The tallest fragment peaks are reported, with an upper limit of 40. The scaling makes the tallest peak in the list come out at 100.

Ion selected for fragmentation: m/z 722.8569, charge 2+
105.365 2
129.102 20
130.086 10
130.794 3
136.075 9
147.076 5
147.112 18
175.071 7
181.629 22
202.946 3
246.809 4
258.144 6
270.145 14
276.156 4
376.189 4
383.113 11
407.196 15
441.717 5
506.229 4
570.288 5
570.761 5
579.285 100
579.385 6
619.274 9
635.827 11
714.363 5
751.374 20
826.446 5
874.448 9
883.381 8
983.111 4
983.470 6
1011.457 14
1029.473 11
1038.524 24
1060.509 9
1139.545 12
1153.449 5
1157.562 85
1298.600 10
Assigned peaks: y1-H2O (129.102), y1-NH3 (130.086), a2 (147.076), y1 (147.112), b2 (175.071), y2-H2O (258.144), b3-H2O (270.145), y2 (276.156), y3 (407.196), y10-H2O^2+ (570.288), y10^2+ (579.285), y5 (619.274), y11^2+ (635.827), b8 (826.446), y7 (874.448), b10 (1038.524), y9 (1060.509), y10-H2O (1139.545), y10 (1157.562), b12 (1298.600)
Match: SSIPADRVPDMEK - almost certain
Formula: C60H101N17O22S
Calculated mass: 1443.7028 Da
Intensity explained: 71%
Cleavages seen: 8 of 12
Observed mass: 1443.699 Da
Specificity: one end was not made by the enzyme

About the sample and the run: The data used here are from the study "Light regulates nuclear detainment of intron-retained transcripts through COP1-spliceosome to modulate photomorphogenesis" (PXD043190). The sample was obtained from Arabidopsis thaliana. Experimental condition: genotype: DCS2 overexpression (YFP tag); treatment: immunoprecipitation bait DCS2 (YFP tag). Proteins were cut into peptides with trypsin. MS/MS on Orbitrap Fusion, fragmentation by HCD.